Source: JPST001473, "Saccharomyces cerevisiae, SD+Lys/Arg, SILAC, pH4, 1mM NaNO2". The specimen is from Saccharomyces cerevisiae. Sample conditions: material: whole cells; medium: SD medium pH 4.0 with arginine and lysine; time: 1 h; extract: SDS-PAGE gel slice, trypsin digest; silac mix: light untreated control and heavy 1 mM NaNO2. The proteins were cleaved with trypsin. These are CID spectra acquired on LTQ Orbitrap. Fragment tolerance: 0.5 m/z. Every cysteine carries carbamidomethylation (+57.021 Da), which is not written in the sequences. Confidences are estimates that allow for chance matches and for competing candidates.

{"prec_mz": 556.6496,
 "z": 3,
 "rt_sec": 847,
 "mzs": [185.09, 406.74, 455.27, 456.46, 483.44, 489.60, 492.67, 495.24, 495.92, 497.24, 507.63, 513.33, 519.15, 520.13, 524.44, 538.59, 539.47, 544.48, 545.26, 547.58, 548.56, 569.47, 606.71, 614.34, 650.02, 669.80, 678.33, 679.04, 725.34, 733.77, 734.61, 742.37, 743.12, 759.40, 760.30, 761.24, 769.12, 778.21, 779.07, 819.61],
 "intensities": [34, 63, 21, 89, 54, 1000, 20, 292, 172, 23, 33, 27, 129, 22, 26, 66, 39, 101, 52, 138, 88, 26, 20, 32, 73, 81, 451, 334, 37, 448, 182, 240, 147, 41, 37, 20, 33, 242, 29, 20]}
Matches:
  IAQGAK(+4)PGEGGELPAHK(+4) (99%)
Modified residues: a SILAC label on K6 and a SILAC label on K17
Formula: C72H110[2H]8N22O23
Matched intensity: 36%
Cleavages seen: 9 of 16
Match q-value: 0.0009
Source protein: Glutamate synthase [NADH] (GLT1, Q12680)
Measured neutral mass: 1666.927 Da
Order not shown by the fragments: K6-E9, G10-E12, P14-H16
Fragment annotation: 185.09 = b2 | 406.74 = y8++ | 456.46 = y4 | 495.24 = y15+++ | 519.15 = y16+++ | 569.47 = y5 | 614.34 = y12++ | 650.02 = y13++ | 669.80 = y14-H2O++ or y14-NH3++ | 678.33 = y14++ | 742.37 = y15++ | 759.40 = b16++ | 778.21 = y16++